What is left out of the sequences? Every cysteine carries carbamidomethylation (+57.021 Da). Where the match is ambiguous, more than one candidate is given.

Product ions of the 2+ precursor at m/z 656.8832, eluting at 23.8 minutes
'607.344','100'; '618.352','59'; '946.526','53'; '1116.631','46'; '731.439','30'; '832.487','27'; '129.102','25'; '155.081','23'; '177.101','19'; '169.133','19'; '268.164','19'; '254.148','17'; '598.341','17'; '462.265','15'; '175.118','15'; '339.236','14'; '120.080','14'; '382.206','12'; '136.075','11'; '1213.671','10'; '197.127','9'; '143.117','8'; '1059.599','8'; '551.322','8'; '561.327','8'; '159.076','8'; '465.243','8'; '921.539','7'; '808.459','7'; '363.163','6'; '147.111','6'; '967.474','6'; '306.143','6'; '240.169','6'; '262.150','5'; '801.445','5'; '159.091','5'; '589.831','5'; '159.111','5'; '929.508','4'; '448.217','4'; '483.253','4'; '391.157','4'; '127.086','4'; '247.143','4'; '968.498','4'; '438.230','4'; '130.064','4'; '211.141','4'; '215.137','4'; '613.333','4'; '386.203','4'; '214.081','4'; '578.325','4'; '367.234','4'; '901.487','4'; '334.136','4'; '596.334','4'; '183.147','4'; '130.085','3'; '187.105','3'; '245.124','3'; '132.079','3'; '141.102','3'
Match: VPGLNTLGVSISR (confidence 99%)
Elemental formula: C57H101N17O18
Calculated monoisotopic mass: 1311.7510 Da
Matched intensity: 71%
Bond coverage: 11 of 12
Neutral mass: 1311.752 Da
Labelled peaks: 175.118: y(1); 262.150: y(2); 462.265: y(4); 561.327: y(5); 618.352: y(6); 731.439: y(7); 832.487: y(8); 946.526: y(9); 1059.599: y(10); 1116.631: y(11); 1213.671: y(12); 607.344: y(12)^2+; 197.127: b(2); 254.148: b(3); 367.234: b(4); 245.124: y(2)-NH3; 929.508: y(9)-NH3; 598.341: y(12)-H2O^2+; 169.133: a(2); 339.236: a(4); 127.086: int. PG-CO; 155.081: int. PG; 159.111: int. VS-CO; 187.105: int. VS; 215.137: int. TL; 268.164: int. PGL; 382.206: int. PGLN; 386.203: int. GLNT; 483.253: int. PGLNT; 596.334: int. PGLNTL

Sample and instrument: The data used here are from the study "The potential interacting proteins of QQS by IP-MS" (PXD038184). Biological source: Arabidopsis thaliana. The study looks for proteins that interact with QQS during Arabidopsis pollen development. Anther proteins from wild type and from plants overexpressing tagged QQS (35S:QQS-Flag or 35S:QQS-GFP) at flower stages 12-15 were immunoprecipitated with anti-Flag or GFP-Trap beads and analysed by mass spectrometry. Experimental condition: material: anthers; time: flower stage 12-15; extract: immunoprecipitate. The protein sample was treated with trypsin for digestion. Tandem mass spectra were obtained on LTQ by means of HCD fragmentation.